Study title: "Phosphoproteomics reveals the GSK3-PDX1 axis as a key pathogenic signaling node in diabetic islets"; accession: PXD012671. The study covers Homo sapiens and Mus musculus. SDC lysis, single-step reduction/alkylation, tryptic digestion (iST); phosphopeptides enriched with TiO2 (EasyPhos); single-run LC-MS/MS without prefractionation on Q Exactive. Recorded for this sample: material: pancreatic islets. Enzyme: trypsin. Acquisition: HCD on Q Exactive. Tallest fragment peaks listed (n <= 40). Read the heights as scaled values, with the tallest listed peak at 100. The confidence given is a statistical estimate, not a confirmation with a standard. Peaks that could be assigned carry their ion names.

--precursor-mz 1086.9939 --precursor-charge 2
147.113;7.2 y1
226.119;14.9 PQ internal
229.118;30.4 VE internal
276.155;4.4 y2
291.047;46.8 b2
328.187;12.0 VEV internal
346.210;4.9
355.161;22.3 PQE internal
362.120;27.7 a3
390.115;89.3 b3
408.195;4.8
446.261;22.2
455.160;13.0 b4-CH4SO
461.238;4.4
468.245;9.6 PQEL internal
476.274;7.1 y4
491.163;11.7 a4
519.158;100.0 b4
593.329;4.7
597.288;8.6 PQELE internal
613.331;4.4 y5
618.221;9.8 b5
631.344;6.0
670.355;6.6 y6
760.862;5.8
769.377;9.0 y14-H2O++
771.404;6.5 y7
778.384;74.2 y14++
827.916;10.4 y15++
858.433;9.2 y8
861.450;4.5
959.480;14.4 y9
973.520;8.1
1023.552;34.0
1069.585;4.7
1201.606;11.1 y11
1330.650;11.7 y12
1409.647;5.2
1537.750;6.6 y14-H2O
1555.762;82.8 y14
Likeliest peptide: C[+39.9949]M[+15.9949]VEVPQELETSTGHSLEK, 0.90
Modifications: cyclised carbamidomethylation on C1 and oxidation on M2 | Precursor mass error: +0.8 ppm | Matched intensity: 86% | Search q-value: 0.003 | Organism: Homo sapiens | Measured neutral mass: 2171.973 Da | Order taken from the database: C1-M2, P6-Q7, L9-E10, S16-L17